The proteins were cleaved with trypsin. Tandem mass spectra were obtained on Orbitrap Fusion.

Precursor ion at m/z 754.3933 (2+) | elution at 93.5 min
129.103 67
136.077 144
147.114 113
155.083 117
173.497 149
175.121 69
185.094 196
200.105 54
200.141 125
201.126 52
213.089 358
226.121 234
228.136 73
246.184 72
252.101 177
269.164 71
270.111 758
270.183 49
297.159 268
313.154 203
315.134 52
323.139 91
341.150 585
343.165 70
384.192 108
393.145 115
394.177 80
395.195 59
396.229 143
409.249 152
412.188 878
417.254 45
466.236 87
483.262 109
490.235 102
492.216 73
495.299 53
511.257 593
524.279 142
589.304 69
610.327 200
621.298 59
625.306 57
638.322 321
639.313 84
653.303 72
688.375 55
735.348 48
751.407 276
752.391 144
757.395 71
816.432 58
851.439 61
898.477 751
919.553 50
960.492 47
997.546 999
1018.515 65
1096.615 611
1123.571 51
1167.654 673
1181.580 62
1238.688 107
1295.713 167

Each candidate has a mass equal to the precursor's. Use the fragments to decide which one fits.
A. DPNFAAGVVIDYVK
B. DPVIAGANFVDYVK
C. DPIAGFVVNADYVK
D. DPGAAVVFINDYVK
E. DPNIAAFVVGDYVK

Choice D, DPGAAVVFINDYVK. Matches among the b and y ions: 6 for A, 6 for B, 6 for C, 19 for D and 8 for E.

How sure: 0.99
Matched peaks:
- 129.103: y1-18
- 136.077: imm. Y
- 147.114: y1
- 155.083: internal PG
- 185.094: a2
- 200.105: internal GAA
- 200.141: internal IN-28
- 213.089: b2
- 226.121: internal PGA
- 228.136: internal IN
- 246.184: y2
- 252.101: b3-18
- 270.111: b3
- 270.183: internal AVV
- 297.159: internal PGAA
- 313.154: a4
- 323.139: b4-18
- 341.150: b4
- 343.165: internal IND
- 384.192: a5
- 393.145: internal NDY
- 394.177: b5-18
- 396.229: internal PGAAV
- 409.249: y3
- 412.188: b5
- 417.254: internal AVVF
- 483.262: a6
- 490.235: internal FIND
- 492.216: internal NDYV
- 495.299: internal PGAAVV
- 511.257: b6
- 524.279: y4
- 610.327: b7
- 621.298: y5-17
- 638.322: y5
- 688.375: y13-17^2+
- 751.407: y6
- 757.395: b8
- 898.477: y7
- 997.546: y8
- 1096.615: y9
- 1167.654: y10
- 1238.688: y11
- 1295.713: y12